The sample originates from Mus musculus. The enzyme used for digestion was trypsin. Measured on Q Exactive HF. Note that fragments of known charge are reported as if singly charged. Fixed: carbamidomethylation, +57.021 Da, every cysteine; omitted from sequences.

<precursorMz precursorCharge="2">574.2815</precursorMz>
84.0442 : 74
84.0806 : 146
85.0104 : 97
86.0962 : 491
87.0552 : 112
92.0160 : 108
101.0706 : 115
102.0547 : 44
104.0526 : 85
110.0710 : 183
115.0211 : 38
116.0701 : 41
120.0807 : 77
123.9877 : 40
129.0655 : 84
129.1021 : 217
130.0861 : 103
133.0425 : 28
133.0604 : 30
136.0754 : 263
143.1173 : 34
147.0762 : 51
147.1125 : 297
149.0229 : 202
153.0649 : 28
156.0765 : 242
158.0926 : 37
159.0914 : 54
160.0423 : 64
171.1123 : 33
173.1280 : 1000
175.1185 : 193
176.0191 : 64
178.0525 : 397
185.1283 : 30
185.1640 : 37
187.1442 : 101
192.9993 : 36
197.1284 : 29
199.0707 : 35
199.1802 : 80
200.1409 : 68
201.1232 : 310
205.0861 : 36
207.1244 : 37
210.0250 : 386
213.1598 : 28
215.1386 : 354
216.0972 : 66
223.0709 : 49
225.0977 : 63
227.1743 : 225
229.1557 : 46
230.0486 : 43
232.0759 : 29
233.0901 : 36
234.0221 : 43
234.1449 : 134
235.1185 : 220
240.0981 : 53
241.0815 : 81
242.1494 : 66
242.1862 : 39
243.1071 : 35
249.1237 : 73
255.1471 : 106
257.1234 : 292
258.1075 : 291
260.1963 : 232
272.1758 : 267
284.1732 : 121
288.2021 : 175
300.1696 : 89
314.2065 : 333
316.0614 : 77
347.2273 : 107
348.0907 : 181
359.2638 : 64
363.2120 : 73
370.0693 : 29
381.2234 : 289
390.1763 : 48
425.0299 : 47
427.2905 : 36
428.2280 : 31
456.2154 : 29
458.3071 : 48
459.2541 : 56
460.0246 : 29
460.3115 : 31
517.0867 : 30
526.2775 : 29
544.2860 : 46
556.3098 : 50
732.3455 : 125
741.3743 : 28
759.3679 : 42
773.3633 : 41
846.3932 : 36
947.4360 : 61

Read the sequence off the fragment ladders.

Given a precursor m/z of 574.2815 and a charge of 2+, the neutral mass equals 1146.548 Da.

y series read C-terminus first; origin at water plus a proton (19.018):
y1 147.1125: +128.0947 = K
y2 284.1732: +137.0607 = H
y3 381.2234: +97.0502 = P
y4 544.2860: +163.0626 = Y
y6 732.3455: +188.0595 = a gap, perhaps G + M
y7 846.3932: +114.0477 = N
y8 947.4360: +101.0428 = T
Subtract the last y ion from the whole peptide (MH+): 200.12 = a gap, perhaps L/I + S, or T + V

That gives [200.12 Da]TN[188.0595 Da]YPHK; these steps do not settle the rest.

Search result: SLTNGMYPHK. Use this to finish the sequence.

SL accounts for the 200.12 gap (calc. 200.116).
GM accounts for the 188.0595 gap (calc. 188.062).
The peptide's calculated mass is 1146.549 Da.

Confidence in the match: 99%
Ion assignments:
147.11 → y1
284.17 → y2
381.22 → y3
544.29 → y4
732.35 → y6
846.39 → y7
947.44 → y8
201.12 → b2
129.10 → y1-H2O
130.09 → y1-NH3
363.21 → y3-H2O
526.28 → y4-H2O
173.13 → a2
84.08 → K-NH3 immonium
86.10 → L/I immonium
87.06 → N immonium
104.05 → M immonium
110.07 → H immonium
136.08 → Y immonium